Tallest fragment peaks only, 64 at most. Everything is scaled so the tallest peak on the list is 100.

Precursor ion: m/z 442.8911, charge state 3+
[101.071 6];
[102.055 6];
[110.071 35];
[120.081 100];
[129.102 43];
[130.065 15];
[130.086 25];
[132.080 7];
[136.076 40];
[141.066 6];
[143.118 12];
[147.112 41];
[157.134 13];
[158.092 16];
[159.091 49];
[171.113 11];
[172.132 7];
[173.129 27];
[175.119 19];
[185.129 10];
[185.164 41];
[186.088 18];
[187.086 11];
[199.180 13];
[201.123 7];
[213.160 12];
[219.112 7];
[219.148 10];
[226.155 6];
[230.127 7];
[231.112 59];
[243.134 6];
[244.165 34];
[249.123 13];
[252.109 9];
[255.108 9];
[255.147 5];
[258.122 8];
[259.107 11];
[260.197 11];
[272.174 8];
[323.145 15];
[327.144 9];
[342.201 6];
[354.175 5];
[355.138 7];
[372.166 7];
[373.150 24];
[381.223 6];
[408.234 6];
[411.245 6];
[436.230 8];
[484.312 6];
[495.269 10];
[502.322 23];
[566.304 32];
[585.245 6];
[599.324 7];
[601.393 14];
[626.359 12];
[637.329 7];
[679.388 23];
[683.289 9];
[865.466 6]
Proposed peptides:
#1 EFNAWLANHPK	0.99
Modifications: none | Molecular formula: C62H87N17O16 | Calculated mass: 1325.6517 Da | Precursor error: -0.1 ppm | Share of listed intensity explained: 47% | Bonds covered: 7 of 10 | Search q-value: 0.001
Annotation: 102.06 (a1); 110.07 (H immonium); 120.08 (F immonium); 129.10 (y1-H2O); 130.09 (y1-NH3); 147.11 (y1); 159.09 (W immonium); 226.16 (y2-H2O); 244.17 (y2); 249.12 (a2); 259.11 (b2-H2O); 323.15 (int(ANH)); 372.17 (int(NAW)); 373.15 (b3-H2O); 381.22 (y3); 436.23 (int(LANH)); 495.27 (y4); 566.30 (y5); 679.39 (y6); 865.47 (y7)

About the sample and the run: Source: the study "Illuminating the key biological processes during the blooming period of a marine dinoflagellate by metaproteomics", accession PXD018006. The sample was obtained from Prorocentrum donghaiense. The enzyme used for digestion was trypsin. Fragmentation was carried out by HCD, with Q Exactive HF as the instrument.